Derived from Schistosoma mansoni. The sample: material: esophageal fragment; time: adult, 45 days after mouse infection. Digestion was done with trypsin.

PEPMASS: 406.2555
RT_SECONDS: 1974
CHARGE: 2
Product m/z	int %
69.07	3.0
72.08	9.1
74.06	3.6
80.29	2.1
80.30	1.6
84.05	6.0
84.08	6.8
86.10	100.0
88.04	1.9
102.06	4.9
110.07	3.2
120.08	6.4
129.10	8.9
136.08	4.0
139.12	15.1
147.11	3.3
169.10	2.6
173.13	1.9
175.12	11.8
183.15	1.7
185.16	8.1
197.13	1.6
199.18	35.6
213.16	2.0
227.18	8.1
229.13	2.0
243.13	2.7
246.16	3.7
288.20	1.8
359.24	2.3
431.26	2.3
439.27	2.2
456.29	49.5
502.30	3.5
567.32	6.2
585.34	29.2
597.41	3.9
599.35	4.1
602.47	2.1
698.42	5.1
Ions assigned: y1 = 175.12, y2 = 246.16, y3 = 359.24, y4 = 456.29, y5 = 585.34, y6 = 698.42, b2 = 227.18, y2-NH3 = 229.13, y4-NH3 = 439.27, y5-H2O = 567.32, a2 = 199.18, int. IE = 243.13, imm E-H2O = 84.05, imm L/I = 86.10, imm E = 102.06
Top candidate: IIEPIAR, 98%
Modifications: none | Chemical formula: C37H66N10O10 | Calculated monoisotopic mass: 810.4963 Da | Intensity explained: 72% | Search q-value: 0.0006